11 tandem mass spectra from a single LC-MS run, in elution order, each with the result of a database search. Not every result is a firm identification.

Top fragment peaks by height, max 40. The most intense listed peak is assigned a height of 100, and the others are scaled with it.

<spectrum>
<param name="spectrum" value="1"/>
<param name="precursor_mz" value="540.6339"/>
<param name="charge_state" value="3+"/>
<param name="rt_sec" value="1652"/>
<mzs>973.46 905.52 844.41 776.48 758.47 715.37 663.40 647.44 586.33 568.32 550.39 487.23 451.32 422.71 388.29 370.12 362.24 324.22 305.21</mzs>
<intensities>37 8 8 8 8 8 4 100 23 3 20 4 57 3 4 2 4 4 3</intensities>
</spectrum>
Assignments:
ion	m/z
y(1) +K[TMTpro]	451.32
y(2) +V	550.39
y(3) +P	647.44
y(3)^2+	324.22
y(4) +E	776.48
y(5) +E	905.52
b(1) +[TMTpro]-G	362.24
b(3) +SH	586.33
b(4) +E	715.37
b(5) +E	844.41
b(5)^2+	422.71
b(6) +E	973.46
b(6)^2+	487.23
y(4)-18	758.47
b(3)-18	568.32
whole tag	305.21
Best candidate: [TMTpro]-GSHEEEPVK[TMTpro] (99%)
Theoretical neutral mass: 1618.8812 Da; Mass error: -0.8 ppm; Cleavages seen: 7 of 8

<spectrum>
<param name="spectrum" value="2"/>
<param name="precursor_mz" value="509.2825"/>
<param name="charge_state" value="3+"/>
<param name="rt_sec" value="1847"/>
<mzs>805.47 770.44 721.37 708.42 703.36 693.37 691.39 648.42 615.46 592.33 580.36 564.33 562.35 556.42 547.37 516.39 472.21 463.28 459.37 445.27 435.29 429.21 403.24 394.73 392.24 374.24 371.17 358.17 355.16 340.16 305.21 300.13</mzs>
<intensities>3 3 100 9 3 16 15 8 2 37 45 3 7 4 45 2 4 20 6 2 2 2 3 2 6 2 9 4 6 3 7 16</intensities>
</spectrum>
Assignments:
ion	m/z
y(2) +EK[TMTpro]	580.36
y(3) +Q	708.42
y(4) +P	805.47
y(4)^2+	403.24
b(1) +[TMTpro]-S	392.24
b(2) +A	463.28
b(3) +E	592.33
b(4) +E	721.37
y(2)-18	562.35
y(3)-17	691.39
y(4)-17^2+	394.73
b(2)-18	445.27
b(4)-18	703.36
a(2)	435.29
a(3)	564.33
a(4)	693.37
int EPQ	355.16
whole tag	305.21
Best candidate: [TMTpro]-SAEEPQEK[TMTpro] (99%)
Theoretical neutral mass: 1524.8281 Da; Mass error: -1.6 ppm; Cleavages seen: 6 of 7

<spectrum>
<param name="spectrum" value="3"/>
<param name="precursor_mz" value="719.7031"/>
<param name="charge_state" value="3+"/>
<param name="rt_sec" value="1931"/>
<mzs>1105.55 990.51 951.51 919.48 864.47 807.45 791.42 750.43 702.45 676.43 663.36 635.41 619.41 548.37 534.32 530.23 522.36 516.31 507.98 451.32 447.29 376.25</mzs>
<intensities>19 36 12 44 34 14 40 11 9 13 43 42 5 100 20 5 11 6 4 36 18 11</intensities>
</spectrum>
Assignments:
ion	m/z
y(1) +K[TMTpro]	451.32
y(2) +P	548.37
y(3) +S	635.41
y(4) +D	750.43
y(5) +G	807.45
y(6) +G	864.47
y(7) +S	951.51
b(1) +[TMTpro]-A	376.25
b(2) +A	447.29
b(3) +S	534.32
b(4) +E	663.36
b(5) +Q	791.42
b(6) +Q	919.48
b(7) +A	990.51
b(8) +D	1105.55
b(3)-18	516.31
Best candidate: [TMTpro]-AASEQQADTSGGDSPK[TMTpro] (99%)
Theoretical neutral mass: 2156.0843 Da; Mass error: +1.5 ppm; Cleavages seen: 15 of 15

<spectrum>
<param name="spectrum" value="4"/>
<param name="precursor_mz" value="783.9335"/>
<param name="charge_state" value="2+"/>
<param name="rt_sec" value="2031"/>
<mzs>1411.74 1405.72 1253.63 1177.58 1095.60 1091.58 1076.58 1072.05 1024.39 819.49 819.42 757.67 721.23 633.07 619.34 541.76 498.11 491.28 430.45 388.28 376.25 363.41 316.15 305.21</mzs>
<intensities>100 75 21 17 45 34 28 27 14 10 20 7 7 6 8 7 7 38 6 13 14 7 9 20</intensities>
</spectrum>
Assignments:
ion	m/z
y(3) +PAE	316.15
y(5) +AK[TMTpro]	819.49
y(8) +GAE	1076.58
b(1) +[TMTpro]-A	376.25
b(2) +D	491.28
b(4) +GA	619.34
b(6) +EA	819.42
whole tag	305.21
Best candidate: [TMTpro]-ADGAEAK[TMTpro]PAE (99%)
Theoretical neutral mass: 1565.8546 Da; Mass error: -1.4 ppm; Cleavages seen: 6 of 9

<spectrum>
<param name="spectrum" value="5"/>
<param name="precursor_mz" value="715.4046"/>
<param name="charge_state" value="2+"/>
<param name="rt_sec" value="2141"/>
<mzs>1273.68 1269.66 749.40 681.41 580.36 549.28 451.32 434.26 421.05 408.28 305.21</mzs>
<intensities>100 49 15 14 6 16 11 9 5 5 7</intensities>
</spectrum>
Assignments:
ion	m/z
y(1) +K[TMTpro]	451.32
y(2) +E	580.36
y(3) +T	681.41
b(1) +[TMTpro]-E	434.26
b(2) +D	549.28
b(4) +TV	749.40
whole tag	305.21
Best candidate: [TMTpro]-EDTVTEK[TMTpro] (98%)
Theoretical neutral mass: 1428.7957 Da; Mass error: -0.7 ppm; Cleavages seen: 5 of 6

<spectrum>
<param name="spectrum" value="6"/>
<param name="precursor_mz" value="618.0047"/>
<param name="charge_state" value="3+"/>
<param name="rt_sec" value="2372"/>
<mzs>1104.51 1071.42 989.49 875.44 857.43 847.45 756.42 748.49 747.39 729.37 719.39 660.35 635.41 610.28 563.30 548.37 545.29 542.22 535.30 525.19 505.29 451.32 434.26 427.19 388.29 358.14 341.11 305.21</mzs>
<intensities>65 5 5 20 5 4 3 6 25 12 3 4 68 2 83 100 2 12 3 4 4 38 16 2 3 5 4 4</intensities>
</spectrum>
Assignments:
ion	m/z
y(1) +K[TMTpro]	451.32
y(2) +P	548.37
y(3) +S	635.41
y(4) +I	748.49
b(1) +[TMTpro]-E	434.26
b(2) +E	563.30
b(3) +P	660.35
b(4) +S	747.39
b(5) +Q	875.44
b(6) +N	989.49
b(7) +D	1104.51
b(2)-18	545.29
b(4)-18	729.37
b(5)-18	857.43
a(2)	535.30
a(4)	719.39
a(5)	847.45
int QND	358.14
int PSQN	427.19
int PSQND	542.22
whole tag	305.21
Best candidate: [TMTpro]-EEPSQNDISPK[TMTpro] (99%)
Theoretical neutral mass: 1850.9871 Da; Mass error: +2.8 ppm; Cleavages seen: 10 of 10

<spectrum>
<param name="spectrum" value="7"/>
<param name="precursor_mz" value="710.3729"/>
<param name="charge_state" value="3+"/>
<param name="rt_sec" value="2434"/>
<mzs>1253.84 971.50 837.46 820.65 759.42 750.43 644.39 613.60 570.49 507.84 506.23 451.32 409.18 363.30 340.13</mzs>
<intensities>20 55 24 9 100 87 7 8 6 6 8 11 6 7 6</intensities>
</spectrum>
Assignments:
ion	m/z
y(1) +K[TMTpro]	451.32
y(4) +PSD	750.43
y(5) +S	837.46
b(3) +[TMTpro]-EPL	644.39
b(4) +D	759.42
b(6) +PD	971.50
int PSHS	409.18
Best candidate: [TMTpro]-EPLDPDPSHSPSDK[TMTpro] (90%)
Theoretical neutral mass: 2128.0934 Da; Mass error: +1.6 ppm; Cleavages seen: 6 of 13

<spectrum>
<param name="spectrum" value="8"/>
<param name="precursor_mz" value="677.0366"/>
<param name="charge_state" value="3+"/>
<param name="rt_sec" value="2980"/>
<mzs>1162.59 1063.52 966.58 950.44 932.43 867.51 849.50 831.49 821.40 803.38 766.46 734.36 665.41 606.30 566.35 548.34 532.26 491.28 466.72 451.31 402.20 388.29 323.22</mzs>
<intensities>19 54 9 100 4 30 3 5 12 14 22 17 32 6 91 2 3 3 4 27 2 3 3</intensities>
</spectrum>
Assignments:
ion	m/z
y(1) +K[TMTpro]	451.31
y(2) +D	566.35
y(3) +V	665.41
y(4) +T	766.46
y(5) +T	867.51
y(6) +V	966.58
b(2) +[TMTpro]-GE	491.28
b(3) +D	606.30
b(4) +Q	734.36
b(5) +S	821.40
b(6) +E	950.44
b(7) +L	1063.52
b(8) +V	1162.59
y(2)-18	548.34
y(5)-18	849.50
b(5)-18	803.38
b(6)-18	932.43
Best candidate: [TMTpro]-GEDQSELVTTVDK[TMTpro] (99%)
Theoretical neutral mass: 2028.0872 Da; Mass error: +0.4 ppm; Cleavages seen: 11 of 12

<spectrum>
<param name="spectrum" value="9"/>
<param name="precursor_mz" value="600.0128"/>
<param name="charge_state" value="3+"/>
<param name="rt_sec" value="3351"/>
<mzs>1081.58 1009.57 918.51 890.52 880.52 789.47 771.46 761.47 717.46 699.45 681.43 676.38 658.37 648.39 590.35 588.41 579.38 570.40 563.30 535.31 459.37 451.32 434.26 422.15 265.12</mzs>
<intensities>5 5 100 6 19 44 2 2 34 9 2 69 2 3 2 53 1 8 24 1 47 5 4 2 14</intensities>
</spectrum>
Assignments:
ion	m/z
y(1) +K[TMTpro]	451.32
y(5)	880.52
y(6) +E	1009.57
b(1) +[TMTpro]-E	434.26
b(4) +LIE	789.47
b(5) +E	918.51
b(4)-18	771.46
a(4)	761.47
a(5)	890.52
Best candidate: [TMTpro]-ELIEEFGQPK[TMTpro] (50%) or [TMTpro]-ELEIEFGQPK[TMTpro] (40%)
Two adjacent residues could be the other way round.

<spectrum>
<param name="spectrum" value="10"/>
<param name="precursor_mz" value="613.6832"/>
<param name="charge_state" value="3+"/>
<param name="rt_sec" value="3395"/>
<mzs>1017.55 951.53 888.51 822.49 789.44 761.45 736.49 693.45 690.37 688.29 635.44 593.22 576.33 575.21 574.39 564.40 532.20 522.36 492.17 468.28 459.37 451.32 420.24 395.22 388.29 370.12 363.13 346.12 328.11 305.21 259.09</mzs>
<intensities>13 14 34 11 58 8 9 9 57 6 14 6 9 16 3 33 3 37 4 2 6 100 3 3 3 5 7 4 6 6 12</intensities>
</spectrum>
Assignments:
ion	m/z
y(1) +K[TMTpro]	451.32
y(2) +I	564.40
y(3) +E	693.45
y(4) +E	822.49
y(5) +E	951.53
b(1) +[TMTpro]-D	420.24
b(3) +GV	576.33
b(4) +N	690.37
b(5) +V	789.44
b(6) +V	888.51
b(7) +E	1017.55
a(5)	761.45
int EE	259.09
whole tag	305.21
Best candidate: [TMTpro]-DGVNVVEEEIK[TMTpro] (99%)
Theoretical neutral mass: 1838.0282 Da; Mass error: -0.3 ppm; Cleavages seen: 9 of 10

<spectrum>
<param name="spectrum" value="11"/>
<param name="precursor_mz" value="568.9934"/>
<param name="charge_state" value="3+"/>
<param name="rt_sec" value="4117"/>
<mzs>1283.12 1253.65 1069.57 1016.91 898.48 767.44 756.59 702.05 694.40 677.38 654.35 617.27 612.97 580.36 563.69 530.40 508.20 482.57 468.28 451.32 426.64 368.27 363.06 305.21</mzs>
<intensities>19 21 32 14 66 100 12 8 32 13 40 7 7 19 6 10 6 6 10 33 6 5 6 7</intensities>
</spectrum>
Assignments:
ion	m/z
y(1) +K[TMTpro]	451.32
y(2) +E	580.36
y(3) +N	694.40
b(1) +[TMTpro]-Y	468.28
b(2) +W	654.35
b(3) +L	767.44
b(4) +M	898.48
y(3)-17	677.38
whole tag	305.21
Best candidate: [TMTpro]-YWLMLNEK[TMTpro] (99%)
Theoretical neutral mass: 1703.9566 Da; Mass error: +1.0 ppm; Cleavages seen: 7 of 7

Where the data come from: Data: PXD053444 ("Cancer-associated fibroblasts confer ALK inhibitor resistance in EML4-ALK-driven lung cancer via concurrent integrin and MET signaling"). This one is from Homo sapiens. Recorded for this sample: run type: fraction series; extract: whole proteome (no phospho-enrichment); tmt channels: vehicle (DMSO) or ALK inhibitor (AL1), monoculture or coculture with fibroblasts, 4 replicates each; fraction: 05. Proteins were proteolysed with trypsin. The peptides were measured on Q Exactive.